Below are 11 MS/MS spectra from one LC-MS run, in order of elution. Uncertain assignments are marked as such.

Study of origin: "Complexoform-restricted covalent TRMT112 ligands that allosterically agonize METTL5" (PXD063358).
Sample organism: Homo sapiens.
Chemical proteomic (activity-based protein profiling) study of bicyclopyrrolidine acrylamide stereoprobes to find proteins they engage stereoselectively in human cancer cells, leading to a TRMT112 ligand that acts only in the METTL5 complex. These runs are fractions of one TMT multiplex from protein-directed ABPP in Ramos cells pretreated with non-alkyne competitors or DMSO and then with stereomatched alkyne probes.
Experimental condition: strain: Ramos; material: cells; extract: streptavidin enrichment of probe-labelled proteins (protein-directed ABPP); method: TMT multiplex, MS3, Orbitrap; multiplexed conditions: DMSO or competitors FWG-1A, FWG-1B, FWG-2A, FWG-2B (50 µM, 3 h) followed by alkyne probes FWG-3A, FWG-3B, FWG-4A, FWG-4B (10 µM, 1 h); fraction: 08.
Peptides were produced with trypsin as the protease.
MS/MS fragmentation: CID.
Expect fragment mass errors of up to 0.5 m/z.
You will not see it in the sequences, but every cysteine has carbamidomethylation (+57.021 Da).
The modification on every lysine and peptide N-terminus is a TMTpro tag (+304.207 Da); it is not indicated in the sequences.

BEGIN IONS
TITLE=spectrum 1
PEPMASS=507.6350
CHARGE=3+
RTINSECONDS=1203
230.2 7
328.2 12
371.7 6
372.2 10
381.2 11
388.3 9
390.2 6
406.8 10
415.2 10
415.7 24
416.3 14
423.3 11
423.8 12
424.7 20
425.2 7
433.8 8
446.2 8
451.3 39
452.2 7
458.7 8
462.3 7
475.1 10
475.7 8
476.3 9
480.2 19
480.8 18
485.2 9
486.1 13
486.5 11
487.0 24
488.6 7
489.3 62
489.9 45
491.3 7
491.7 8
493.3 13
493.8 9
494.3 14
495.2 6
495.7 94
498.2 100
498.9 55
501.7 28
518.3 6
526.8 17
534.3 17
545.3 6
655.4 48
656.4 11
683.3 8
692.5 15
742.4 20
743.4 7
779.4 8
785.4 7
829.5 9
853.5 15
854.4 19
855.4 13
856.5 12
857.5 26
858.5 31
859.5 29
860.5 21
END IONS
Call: unassigned

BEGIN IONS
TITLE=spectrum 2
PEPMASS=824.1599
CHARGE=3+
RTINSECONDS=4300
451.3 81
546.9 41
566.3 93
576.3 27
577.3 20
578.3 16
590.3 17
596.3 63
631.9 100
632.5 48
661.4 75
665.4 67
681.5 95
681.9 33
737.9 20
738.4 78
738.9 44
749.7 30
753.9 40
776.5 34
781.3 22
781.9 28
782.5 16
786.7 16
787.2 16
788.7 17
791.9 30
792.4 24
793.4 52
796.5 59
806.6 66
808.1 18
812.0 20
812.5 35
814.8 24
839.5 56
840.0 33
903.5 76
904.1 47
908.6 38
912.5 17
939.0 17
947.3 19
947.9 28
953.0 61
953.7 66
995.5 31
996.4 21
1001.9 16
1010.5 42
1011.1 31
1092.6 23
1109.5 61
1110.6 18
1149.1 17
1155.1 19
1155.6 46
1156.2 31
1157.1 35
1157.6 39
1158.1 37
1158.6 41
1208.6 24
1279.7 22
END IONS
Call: none found

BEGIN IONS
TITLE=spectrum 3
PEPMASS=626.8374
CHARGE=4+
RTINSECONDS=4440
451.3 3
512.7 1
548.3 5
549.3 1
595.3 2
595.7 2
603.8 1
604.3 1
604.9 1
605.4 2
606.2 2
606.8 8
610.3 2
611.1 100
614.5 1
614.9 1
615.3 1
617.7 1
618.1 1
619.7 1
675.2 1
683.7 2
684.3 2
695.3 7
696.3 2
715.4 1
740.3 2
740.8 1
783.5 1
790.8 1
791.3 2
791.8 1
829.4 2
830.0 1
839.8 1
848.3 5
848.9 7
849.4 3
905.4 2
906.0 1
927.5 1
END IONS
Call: unknown

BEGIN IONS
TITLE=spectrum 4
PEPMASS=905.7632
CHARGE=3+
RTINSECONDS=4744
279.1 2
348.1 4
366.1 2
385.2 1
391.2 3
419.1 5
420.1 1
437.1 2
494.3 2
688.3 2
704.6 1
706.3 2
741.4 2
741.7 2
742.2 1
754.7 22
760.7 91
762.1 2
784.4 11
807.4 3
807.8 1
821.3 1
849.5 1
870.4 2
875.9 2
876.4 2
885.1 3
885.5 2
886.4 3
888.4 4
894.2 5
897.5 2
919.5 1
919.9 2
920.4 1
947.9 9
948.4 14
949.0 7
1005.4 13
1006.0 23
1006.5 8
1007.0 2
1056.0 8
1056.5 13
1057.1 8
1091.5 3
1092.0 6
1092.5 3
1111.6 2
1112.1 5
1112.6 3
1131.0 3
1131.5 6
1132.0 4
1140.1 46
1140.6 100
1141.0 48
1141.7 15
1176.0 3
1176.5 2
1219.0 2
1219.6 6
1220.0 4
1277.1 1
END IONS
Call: no reliable match

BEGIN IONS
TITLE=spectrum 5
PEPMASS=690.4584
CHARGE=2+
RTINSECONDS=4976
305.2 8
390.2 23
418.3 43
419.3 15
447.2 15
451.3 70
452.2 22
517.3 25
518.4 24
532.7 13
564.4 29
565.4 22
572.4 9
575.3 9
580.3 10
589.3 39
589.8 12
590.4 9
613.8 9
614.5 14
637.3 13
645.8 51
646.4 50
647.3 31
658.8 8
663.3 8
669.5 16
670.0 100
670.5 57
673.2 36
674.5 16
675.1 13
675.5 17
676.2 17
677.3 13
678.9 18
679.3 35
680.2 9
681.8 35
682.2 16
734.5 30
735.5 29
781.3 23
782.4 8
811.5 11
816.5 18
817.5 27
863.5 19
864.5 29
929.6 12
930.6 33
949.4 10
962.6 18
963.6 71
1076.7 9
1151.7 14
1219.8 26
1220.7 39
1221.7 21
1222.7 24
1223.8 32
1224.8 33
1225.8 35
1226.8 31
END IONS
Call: IVEGILK (0.85); alternatively something unlisted (0.15)
Annotated peaks:
- 451.3: y1
- 564.4: y2
- 734.5: y4
- 863.5: y5
- 962.6: y6
- 418.3: b1
- 517.3: b2
- 646.4: b3
- 816.5: b5
- 929.6: b6
- 390.2: a1
- 681.8: precursor-H2O(2+)
- 419.3: b1 M+1
- 452.2: y1 M+1

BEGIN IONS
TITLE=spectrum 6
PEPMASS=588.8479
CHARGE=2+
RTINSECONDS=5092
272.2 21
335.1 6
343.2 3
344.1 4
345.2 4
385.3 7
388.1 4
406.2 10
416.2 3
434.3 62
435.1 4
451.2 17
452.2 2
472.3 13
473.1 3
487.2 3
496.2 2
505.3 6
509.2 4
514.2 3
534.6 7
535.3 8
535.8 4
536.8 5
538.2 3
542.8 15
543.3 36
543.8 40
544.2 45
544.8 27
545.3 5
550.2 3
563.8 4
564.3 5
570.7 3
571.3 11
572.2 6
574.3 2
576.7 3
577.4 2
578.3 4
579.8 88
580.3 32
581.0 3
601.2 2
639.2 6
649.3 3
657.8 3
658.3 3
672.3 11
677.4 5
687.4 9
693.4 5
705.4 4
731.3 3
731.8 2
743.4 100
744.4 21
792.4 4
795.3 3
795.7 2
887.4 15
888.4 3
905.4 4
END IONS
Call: no confident match

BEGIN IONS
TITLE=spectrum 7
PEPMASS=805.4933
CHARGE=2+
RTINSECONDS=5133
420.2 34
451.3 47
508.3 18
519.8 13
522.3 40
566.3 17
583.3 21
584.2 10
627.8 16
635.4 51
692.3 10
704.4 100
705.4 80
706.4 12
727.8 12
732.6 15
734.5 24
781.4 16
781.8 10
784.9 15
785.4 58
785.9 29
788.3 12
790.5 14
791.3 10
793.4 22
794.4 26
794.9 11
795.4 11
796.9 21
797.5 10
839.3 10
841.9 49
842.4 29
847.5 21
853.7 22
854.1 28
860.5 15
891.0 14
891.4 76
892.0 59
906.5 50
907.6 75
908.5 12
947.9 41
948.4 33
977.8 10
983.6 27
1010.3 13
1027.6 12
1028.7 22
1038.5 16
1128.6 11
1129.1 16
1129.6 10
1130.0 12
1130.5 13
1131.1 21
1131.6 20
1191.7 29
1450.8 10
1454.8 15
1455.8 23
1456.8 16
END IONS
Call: DYPLIPVGK (0.75); alternatively something unlisted (0.25)
Annotated peaks:
- 451.3: y1
- 508.3: y2
- 704.4: y4
- 1027.6: y7
- 420.2: b1
- 583.3: b2
- 793.4: b4
- 906.5: b5
- 584.2: b2 M+1

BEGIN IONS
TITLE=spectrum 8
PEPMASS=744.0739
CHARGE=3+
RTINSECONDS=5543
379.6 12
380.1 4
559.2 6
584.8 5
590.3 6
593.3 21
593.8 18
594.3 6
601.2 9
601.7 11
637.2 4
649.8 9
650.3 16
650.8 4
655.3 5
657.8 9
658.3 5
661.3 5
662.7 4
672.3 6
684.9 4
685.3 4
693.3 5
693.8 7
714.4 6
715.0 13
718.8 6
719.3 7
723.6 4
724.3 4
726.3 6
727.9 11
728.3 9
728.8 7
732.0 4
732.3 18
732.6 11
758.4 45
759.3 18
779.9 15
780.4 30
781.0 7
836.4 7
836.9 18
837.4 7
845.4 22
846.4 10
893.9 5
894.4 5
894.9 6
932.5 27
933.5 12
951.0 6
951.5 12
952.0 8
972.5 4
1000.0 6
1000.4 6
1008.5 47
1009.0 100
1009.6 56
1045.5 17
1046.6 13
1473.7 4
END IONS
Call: no confident match

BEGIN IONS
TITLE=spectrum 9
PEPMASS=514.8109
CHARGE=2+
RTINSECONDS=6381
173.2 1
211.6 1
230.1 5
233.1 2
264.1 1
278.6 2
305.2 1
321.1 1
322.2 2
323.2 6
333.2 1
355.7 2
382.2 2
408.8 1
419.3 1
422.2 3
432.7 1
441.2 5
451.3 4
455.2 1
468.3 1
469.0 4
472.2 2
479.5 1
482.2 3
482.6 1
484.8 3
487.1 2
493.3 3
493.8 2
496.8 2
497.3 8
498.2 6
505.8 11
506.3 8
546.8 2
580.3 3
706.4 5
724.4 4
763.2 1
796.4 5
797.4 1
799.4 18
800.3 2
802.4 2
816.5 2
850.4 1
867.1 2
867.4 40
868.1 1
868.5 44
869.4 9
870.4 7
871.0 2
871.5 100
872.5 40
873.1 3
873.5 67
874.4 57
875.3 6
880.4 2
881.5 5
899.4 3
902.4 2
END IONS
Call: unknown

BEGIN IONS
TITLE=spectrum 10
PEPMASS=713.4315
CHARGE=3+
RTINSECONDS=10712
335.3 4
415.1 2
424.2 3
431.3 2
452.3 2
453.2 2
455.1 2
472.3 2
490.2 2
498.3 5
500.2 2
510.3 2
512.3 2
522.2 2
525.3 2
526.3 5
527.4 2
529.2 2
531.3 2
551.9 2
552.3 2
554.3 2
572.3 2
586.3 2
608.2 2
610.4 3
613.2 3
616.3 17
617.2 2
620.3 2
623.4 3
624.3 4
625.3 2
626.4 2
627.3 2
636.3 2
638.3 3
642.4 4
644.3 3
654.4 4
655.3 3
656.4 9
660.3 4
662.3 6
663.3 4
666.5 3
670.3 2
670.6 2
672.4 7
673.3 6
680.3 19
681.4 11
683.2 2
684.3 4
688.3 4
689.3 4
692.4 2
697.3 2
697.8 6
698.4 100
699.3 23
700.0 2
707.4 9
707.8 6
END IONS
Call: no confident match

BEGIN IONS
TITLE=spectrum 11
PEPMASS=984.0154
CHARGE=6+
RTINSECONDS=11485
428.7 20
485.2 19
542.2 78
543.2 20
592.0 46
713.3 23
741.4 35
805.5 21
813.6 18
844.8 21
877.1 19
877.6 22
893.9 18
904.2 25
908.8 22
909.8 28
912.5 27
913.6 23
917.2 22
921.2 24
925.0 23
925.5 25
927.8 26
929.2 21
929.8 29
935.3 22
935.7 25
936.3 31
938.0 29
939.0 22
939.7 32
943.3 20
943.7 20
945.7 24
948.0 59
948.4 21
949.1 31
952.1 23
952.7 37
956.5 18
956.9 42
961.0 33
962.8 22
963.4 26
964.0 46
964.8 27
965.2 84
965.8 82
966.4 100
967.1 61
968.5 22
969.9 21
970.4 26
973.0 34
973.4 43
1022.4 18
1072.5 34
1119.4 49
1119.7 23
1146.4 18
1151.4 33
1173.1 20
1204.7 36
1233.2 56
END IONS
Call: no peptide assigned